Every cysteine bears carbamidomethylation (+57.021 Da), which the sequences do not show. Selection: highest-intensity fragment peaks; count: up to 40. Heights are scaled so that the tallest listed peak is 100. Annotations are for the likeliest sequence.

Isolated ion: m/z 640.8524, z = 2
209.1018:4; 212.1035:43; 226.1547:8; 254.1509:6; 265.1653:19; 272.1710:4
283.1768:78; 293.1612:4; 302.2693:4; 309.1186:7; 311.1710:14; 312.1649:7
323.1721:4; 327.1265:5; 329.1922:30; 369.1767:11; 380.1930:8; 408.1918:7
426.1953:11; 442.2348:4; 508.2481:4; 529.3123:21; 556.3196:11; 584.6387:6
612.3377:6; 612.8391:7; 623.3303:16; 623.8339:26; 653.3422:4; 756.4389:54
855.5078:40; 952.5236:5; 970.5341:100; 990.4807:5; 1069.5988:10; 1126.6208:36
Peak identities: 212.1035: b3, 254.1509: int. PGV, 272.1710: y2, 283.1768: a4, 293.1612: b4-H2O, 311.1710: b4, 312.1649: y3-NH3, 329.1922: y3, 369.1767: int. PGVD, 408.1918: b5-H2O, 426.1953: b5, 529.3123: y4, 612.3377: y11++, 612.8391: y11++ M+1, 756.4389: y6, 855.5078: y7, 952.5236: b9, 970.5341: y8, 1069.5988: y9, 1126.6208: y10
ID: GPGVDVNLK[+72.0211]GPR
Assignment confidence: likely, 75%

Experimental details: The sample originates from Homo sapiens. Proteins were cut into peptides with trypsin. The fragmentation method was HCD, and the measurements were made on Q Exactive HF.